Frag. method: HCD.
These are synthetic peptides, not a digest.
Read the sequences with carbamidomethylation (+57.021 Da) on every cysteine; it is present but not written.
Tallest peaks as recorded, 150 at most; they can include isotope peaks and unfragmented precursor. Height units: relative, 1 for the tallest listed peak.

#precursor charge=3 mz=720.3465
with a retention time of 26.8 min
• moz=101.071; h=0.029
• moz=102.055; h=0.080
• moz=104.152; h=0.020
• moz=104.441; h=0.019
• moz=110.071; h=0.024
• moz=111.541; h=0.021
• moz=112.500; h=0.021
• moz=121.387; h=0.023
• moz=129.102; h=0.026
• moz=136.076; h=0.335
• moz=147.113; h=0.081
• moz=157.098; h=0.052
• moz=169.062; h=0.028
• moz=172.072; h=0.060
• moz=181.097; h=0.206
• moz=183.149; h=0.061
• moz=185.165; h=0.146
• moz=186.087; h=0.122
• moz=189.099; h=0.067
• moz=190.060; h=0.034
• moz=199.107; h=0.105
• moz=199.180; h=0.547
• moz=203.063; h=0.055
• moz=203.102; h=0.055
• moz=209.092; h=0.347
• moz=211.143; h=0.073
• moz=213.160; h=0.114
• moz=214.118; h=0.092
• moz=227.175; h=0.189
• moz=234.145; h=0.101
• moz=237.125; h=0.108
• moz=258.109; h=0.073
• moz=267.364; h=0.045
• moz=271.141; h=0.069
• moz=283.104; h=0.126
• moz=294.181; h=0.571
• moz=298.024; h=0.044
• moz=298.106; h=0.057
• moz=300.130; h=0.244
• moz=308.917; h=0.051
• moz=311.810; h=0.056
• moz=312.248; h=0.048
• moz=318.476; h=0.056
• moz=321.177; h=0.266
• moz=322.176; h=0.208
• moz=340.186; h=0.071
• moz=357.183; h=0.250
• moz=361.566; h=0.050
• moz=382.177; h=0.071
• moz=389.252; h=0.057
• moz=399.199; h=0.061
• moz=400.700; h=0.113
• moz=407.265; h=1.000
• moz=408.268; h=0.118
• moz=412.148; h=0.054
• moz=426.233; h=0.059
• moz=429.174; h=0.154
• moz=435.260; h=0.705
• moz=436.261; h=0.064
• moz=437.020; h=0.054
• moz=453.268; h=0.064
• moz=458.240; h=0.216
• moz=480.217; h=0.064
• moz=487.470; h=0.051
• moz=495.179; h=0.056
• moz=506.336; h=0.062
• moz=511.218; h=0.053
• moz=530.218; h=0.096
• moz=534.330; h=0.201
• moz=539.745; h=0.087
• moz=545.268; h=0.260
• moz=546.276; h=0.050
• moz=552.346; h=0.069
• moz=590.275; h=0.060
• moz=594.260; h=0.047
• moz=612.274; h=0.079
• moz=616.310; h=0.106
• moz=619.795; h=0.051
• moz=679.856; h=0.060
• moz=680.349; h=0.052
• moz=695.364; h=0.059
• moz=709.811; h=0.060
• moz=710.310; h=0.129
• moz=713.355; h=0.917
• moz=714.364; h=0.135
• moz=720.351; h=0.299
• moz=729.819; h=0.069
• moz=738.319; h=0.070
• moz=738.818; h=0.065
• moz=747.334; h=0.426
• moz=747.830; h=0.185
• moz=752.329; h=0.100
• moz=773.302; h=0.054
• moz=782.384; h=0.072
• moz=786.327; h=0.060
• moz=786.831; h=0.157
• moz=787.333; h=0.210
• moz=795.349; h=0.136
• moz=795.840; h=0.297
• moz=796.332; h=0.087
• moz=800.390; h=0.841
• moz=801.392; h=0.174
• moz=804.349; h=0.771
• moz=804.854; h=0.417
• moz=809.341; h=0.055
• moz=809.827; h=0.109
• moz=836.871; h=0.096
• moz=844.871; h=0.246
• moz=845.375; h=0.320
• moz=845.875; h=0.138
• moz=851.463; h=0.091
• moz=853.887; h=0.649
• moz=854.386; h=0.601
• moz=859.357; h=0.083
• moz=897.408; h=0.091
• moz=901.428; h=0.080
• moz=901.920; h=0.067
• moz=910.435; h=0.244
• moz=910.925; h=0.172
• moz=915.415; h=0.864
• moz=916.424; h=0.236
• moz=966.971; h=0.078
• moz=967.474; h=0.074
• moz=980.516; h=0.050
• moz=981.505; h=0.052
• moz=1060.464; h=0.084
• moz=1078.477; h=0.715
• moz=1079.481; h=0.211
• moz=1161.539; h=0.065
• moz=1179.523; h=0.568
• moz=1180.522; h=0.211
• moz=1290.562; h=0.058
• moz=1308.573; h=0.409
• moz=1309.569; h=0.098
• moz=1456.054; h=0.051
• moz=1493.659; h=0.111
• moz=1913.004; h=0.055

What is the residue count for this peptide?
Number of residues: 20.

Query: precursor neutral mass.
First m/z − 1.00728, then × 3: 2158.018 Da.

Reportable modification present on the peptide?
No, none.

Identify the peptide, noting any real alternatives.
EPIIVNGQETYDSPASHSSK
Match confidence: 0.99
Other contenders: none close

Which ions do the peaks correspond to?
{"147.113": "y1 +K", "234.145": "y2 +S", "321.177": "y3 +S", "458.240": "y4 +H", "545.268": "y5 +S", "616.310": "y6 +A", "713.355": "y7 +P", "357.183": "y7 2+", "800.390": "y8 +S", "400.700": "y8 2+", "915.415": "y9 +D", "1078.477": "y10 +Y", "539.745": "y10 2+", "1179.523": "y11 +T", "590.275": "y11 2+", "1308.573": "y12 +E", "1493.659": "y14 +GQ", "747.334": "y14 2+", "804.349": "y15 2+ +N", "853.887": "y16 2+ +V", "910.435": "y17 2+ +I", "966.971": "y18 2+ +I", "340.186": "b3 +EPI", "453.268": "b4 +I", "552.346": "b5 +V", "851.463": "b8 +NGQ", "980.516": "b9 +E", "129.102": "y1-H2O", "782.384": "y8-H2O", "897.408": "y9-H2O", "1060.464": "y10-H2O", "1290.562": "y12-H2O", "709.811": "y13-H2O 2+", "710.310": "y13-NH3 2+", "738.319": "y14-H2O 2+", "795.349": "y15-H2O 2+", "795.840": "y15-NH3 2+", "844.871": "y16-H2O 2+", "845.375": "y16-NH3 2+", "901.428": "y17-H2O 2+", "209.092": "b2-H2O", "322.176": "b3-H2O", "435.260": "b4-H2O", "534.330": "b5-H2O", "910.925": "b17-H2O 2+", "102.055": "a1", "199.107": "a2", "720.351": "p 3+", "172.072": "int NG", "183.149": "int PI-CO", "185.165": "int IV-CO", "186.087": "int GQ", "199.180": "int II-CO", "211.143": "int PI", "213.160": "int IV", "214.118": "int VN", "227.175": "int II", "258.109": "int QE", "271.141": "int VNG", "300.130": "int NGQ", "399.199": "int VNGQ", "429.174": "int NGQE", "480.217": "int PASHS", "101.071": "Imm-Q", "110.071": "Imm-H", "136.076": "Imm-Y", "436.261": "b4-H2O M+1", "546.276": "y5 M+1", "714.364": "y7 M+1", "738.818": "y14-H2O 2+ M+1", "747.830": "y14 2+ M+1", "801.392": "y8 M+1", "804.854": "y15 2+ M+1", "845.875": "y16-NH3 2+ M+1", "854.386": "y16 2+ M+1", "916.424": "y9 M+1", "967.474": "y18 2+ M+1", "1079.481": "y10 M+1", "1180.522": "y11 M+1", "1309.569": "y12 M+1"}

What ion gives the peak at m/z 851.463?
Peak at m/z 851.463, assigned b8: the first 8 residues (EPIIVNGQ), charge 1+.